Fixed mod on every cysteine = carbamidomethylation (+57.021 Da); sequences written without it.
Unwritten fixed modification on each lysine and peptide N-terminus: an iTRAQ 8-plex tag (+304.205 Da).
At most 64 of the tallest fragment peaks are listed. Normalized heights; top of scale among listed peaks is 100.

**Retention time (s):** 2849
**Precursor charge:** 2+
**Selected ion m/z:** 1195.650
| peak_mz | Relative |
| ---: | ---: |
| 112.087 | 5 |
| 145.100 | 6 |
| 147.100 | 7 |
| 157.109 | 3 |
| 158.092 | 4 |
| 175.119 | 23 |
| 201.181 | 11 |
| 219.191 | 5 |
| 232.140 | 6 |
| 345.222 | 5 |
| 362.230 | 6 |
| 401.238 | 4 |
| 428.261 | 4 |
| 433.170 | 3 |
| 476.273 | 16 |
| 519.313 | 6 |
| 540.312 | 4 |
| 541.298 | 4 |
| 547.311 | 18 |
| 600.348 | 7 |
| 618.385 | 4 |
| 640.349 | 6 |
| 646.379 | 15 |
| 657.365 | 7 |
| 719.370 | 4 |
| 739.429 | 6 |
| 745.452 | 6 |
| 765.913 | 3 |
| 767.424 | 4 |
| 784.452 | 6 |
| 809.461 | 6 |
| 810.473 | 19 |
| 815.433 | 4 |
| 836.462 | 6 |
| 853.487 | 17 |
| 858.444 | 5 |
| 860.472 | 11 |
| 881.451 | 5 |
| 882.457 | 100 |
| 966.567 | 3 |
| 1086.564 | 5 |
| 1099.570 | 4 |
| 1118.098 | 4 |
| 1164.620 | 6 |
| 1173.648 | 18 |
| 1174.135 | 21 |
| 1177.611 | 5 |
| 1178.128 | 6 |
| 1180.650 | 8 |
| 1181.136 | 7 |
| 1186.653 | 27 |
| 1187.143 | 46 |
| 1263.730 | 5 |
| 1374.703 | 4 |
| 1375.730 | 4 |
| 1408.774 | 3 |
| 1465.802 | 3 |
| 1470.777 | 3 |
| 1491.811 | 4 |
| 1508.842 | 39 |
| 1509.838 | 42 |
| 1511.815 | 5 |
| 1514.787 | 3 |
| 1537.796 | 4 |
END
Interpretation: GNAVVDTGSPISIPVGPGTLGR and a sodium ion in place of a proton (+21.982 Da), position not fixed by the fragments
Probability: 90%
Observed mass: 2389.285 Da
Ion assignments: 175.119 is y1+ +R, 232.140 is y2+ +G, 345.222 is y3+ +L, 600.348 is y6+ +PGT, 657.365 is y7+ +G, 853.487 is y9+ +PV, 966.567 is y10+ +I, 1263.730 is y13+ +PIS, 1508.842 is y16+ +TGS, 362.230 is b1+ +G, 476.273 is b2+ +N, 547.311 is b3+ +A, 646.379 is b4+ +V, 745.452 is b5+ +V, 882.457 is b6+ +D[+21.9819], 1537.796 is b13+, 157.109 is y1-H2O+, 158.092 is y1-NH3+, 428.261 is y4-H2O+, 640.349 is y7-NH3+, 836.462 is y9-NH3+, 1491.811 is y16-NH3+, 519.313 is a3+, 618.385 is a4+, 1186.653 is p-H2O++, 1187.143 is p-NH3++, 112.087 is Imm-R-NH3, 1509.838 is y16+ iso1

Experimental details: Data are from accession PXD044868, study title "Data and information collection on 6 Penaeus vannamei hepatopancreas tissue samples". The sample was obtained from Penaeus vannamei. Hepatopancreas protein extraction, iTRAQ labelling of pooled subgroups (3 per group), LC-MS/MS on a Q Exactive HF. The sample: material: hepatopancreas; treatment: white spot syndrome virus infection; time: 12 h post infection. Protease for the digest: trypsin. Instrument used: Q Exactive HF.